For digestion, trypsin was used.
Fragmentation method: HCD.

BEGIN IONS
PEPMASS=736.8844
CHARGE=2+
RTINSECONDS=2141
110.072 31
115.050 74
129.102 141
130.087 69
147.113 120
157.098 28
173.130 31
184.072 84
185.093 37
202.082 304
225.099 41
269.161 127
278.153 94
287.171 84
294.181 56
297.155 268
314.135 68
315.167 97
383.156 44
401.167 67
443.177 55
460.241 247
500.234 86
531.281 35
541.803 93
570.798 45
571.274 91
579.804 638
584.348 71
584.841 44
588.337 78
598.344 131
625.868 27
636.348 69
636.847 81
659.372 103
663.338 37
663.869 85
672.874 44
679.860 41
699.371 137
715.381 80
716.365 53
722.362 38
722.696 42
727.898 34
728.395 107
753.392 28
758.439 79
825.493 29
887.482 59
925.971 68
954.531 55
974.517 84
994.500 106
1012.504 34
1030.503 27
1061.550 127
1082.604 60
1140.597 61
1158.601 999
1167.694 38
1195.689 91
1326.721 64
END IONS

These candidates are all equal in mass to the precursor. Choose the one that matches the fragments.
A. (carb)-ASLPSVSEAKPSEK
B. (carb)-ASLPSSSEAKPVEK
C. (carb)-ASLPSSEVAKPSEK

C; (carb)-ASLPSSEVAKPSEK.

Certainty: very high
Peak labels: 147.11 = y1, 460.24 = y4, 588.34 = y5, 659.37 = y6, 758.44 = y7, 887.48 = y8, 974.52 = y9, 1061.55 = y10, 531.28 = y10^2, 1158.60 = y11, 579.80 = y11^2, 636.35 = y12^2, 679.86 = y13^2, 115.05 = b1, 202.08 = b2, 315.17 = b3, 129.10 = y1-H2O, 130.09 = y1-NH3, 1140.60 = y11-H2O, 570.80 = y11-H2O^2, 184.07 = b2-H2O, 297.16 = b3-H2O, 287.17 = a3, 157.10 = PS-CO internal, 185.09 = PS internal, 314.14 = PSE internal, 401.17 = PSSE internal, 500.23 = PSSEV internal, 571.27 = PSSEVA internal, 636.85 = y12^2 isotope